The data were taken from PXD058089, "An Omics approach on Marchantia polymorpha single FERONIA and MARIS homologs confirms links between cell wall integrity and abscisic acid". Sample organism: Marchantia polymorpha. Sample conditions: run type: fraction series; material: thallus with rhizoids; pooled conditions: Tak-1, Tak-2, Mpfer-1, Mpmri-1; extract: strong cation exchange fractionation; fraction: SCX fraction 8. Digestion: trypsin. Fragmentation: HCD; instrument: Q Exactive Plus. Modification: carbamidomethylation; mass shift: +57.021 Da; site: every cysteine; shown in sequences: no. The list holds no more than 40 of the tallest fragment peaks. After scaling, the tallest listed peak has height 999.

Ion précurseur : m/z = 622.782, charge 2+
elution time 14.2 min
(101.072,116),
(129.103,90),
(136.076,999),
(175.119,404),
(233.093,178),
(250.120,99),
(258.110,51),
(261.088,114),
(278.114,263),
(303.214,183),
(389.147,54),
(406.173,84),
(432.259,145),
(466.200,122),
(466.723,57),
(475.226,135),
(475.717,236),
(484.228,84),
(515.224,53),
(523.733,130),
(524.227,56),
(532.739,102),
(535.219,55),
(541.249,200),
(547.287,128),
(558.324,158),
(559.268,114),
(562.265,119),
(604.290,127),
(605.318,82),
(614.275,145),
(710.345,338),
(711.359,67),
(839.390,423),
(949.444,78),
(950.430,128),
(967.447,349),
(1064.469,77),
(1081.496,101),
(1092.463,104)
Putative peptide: YNQEYDEKR
Assignment confidence: 99%
Formula: C53H77N15O20; Calculated mass: 1243.5469 Da; Share of listed intensity explained: 76%; Backbone bonds with an ion: 8 of 8; Precursor neutral mass: 1243.549 Da; Order not shown by the fragments: none
Identified fragments: 101.072 -> imm Q, 136.076 -> imm Y, 175.119 -> y1+, 250.120 -> a2+, 258.110 -> internal QE, 261.088 -> b2-NH3+, 278.114 -> b2+, 303.214 -> y2+, 389.147 -> b3-NH3+, 406.173 -> b3+, 432.259 -> y3+, 475.226 -> y7-H2O++, 475.717 -> y7-NH3++, 484.228 -> y7++, 532.739 -> y8-NH3++, 535.219 -> b4+, 541.249 -> y8++, 547.287 -> y4+, 710.345 -> y5+, 839.390 -> y6+, 949.444 -> y7-H2O+, 950.430 -> y7-NH3+, 967.447 -> y7+, 1064.469 -> y8-NH3+, 1081.496 -> y8+